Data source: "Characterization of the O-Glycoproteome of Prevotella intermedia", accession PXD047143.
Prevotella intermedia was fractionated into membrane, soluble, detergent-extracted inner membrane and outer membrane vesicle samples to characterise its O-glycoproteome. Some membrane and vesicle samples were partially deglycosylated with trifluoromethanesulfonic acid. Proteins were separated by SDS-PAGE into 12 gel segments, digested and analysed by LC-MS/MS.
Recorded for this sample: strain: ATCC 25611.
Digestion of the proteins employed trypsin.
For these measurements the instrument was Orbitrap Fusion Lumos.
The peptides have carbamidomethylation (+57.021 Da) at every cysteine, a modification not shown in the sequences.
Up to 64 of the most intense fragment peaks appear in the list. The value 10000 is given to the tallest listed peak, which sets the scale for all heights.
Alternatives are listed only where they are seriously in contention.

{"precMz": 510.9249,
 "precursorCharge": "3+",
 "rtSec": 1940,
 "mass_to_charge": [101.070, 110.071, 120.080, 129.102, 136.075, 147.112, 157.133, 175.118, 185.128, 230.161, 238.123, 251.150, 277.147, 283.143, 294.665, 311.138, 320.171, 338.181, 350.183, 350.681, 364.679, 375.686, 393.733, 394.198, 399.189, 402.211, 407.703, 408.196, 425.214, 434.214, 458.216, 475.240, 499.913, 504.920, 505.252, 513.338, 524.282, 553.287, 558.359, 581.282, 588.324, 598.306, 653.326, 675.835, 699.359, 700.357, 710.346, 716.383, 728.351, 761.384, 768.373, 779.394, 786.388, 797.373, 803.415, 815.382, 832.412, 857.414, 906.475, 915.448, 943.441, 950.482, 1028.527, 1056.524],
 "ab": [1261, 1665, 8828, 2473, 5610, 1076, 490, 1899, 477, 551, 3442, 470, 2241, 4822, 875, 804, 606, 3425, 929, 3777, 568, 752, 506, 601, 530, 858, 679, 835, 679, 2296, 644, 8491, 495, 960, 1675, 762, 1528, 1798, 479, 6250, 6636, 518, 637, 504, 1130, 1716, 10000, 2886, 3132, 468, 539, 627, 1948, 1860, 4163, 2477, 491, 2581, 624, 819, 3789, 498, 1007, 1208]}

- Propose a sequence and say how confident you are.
  YRNFFSQLHYR
ID confidence: confident, 99%
Could also be: none close

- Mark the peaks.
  {"101.070": "immonium Q", "110.071": "immonium H", "120.080": "immonium F", "136.075": "immonium Y", "175.118": "y1", "238.123": "y3^2+", "251.150": "internal-LH", "294.665": "y4^2+", "320.171": "b2", "338.181": "y2", "350.183": "y5-NH3^2+", "364.679": "b5^2+", "399.189": "b6-H2O^2+", "402.211": "y6^2+", "408.196": "b6^2+", "434.214": "b3", "458.216": "y3-NH3", "475.240": "y3", "504.920": "p-H2O^3+", "505.252": "p-NH3^3+", "553.287": "a4", "581.282": "b4", "588.324": "y4", "675.835": "y10-NH3^2+", "699.359": "y5-NH3", "700.357": "a5", "710.346": "b5-H2O", "716.383": "y5", "728.351": "b5", "786.388": "y6-NH3", "797.373": "b6-H2O", "803.415": "y6", "815.382": "b6", "915.448": "a7", "943.441": "b7", "950.482": "y7", "1028.527": "a8", "1056.524": "b8"}
Looks chimeric with: YFGEVSYR/2 at m/z 510.74, with b2 311.138, y3 425.214, y4 524.282, y5 653.326, y7 857.414